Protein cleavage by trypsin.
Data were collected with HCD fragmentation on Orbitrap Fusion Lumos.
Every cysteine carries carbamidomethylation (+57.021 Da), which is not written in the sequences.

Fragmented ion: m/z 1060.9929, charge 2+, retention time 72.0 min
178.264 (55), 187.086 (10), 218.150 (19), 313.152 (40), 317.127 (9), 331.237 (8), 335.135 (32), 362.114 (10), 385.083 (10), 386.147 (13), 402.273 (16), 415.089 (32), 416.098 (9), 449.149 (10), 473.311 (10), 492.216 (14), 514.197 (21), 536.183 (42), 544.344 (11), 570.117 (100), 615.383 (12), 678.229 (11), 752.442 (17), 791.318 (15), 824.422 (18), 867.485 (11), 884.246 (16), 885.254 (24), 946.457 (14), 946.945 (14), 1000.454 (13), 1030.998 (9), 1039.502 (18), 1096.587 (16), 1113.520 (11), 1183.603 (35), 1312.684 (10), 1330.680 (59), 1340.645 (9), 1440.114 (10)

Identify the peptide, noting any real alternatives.
(+43.01)-WSSCNIFSTQDHAAAAIAK
Match confidence: fairly confident

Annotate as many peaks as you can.
218.150 y2, 331.237 y3, 402.273 y4, 473.311 y5, 544.344 y6, 615.383 y7, 752.442 y8, 867.485 y9, 1096.587 y11, 1183.603 y12, 1330.680 y13, 946.457 y18(2+), 317.127 b2, 678.229 b5, 791.318 b6, 1312.684 y13-H2O, 386.147 b3-H2O, 362.114 internal SCN, 449.149 internal SSCN